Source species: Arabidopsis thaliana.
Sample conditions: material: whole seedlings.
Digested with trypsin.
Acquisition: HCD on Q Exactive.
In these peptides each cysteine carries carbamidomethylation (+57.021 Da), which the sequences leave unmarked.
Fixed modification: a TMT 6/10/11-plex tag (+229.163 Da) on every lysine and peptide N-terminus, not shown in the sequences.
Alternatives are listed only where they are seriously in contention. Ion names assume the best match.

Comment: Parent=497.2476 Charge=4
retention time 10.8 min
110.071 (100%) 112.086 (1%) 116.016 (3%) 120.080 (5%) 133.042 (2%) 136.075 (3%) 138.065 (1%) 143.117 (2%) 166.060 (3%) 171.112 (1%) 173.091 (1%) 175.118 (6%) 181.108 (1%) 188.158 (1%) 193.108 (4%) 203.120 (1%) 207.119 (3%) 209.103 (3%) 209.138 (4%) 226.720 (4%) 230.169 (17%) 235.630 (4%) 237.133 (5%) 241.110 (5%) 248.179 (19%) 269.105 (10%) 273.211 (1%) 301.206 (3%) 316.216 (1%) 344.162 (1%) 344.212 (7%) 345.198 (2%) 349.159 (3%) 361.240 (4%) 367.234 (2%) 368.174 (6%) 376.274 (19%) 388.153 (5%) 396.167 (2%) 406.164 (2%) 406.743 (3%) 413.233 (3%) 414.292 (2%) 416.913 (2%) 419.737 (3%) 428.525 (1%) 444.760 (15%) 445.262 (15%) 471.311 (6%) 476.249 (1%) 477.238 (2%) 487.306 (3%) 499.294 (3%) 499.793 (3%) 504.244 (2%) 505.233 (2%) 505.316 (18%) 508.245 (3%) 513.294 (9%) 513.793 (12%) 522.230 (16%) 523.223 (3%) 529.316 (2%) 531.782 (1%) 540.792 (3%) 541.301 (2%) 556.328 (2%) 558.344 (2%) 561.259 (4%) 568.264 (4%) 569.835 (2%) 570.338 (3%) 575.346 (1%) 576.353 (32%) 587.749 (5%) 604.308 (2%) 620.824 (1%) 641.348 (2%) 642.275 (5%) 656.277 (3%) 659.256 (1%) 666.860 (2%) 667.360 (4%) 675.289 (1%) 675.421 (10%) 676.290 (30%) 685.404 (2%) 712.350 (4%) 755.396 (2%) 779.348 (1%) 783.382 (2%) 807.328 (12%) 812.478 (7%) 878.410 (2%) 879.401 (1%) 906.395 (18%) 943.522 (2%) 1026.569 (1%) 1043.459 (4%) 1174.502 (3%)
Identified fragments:
mz,ion
110.071,immonium H
133.042,immonium C(cam)
143.117,internal-VA-28
171.112,internal-VA
209.138,internal-VH-28
230.169,cleaved tag
237.133,internal-VH
241.110,internal-HM-28
269.105,internal-HM
316.216,a(1)
344.212,b(1)
368.174,internal-MVH
376.274,y(1)
406.164,internal-HMH
406.743,y(5)^2+
476.249,a(2)
487.306,y(2)-18
504.244,b(2)
505.233,internal-VHMH
505.316,y(2)
522.230,b(7)^2+
531.782,y(7)-18^2+
540.792,y(7)^2+
541.301,y(7)^2+ isotope
558.344,y(3)-18
561.259,b(3)
576.353,y(3)
587.749,b(8)^2+
656.277,b(9)^2+
659.256,b(4)-17
675.421,y(4)
676.290,b(4)
807.328,b(5)
812.478,y(5)
878.410,a(6)
879.401,a(6) isotope
906.395,b(6)
943.522,y(6)
1043.459,b(7)
1174.502,b(8)
Candidate peptides:
1) NCGDMVHMHVAEK (0.99)
PTMs: only the fixed ones
Intensity explained: 64%
Bonds covered: 12 of 12
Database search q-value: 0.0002
Measured neutral mass: 1984.961 Da
Order not shown by the fragments: none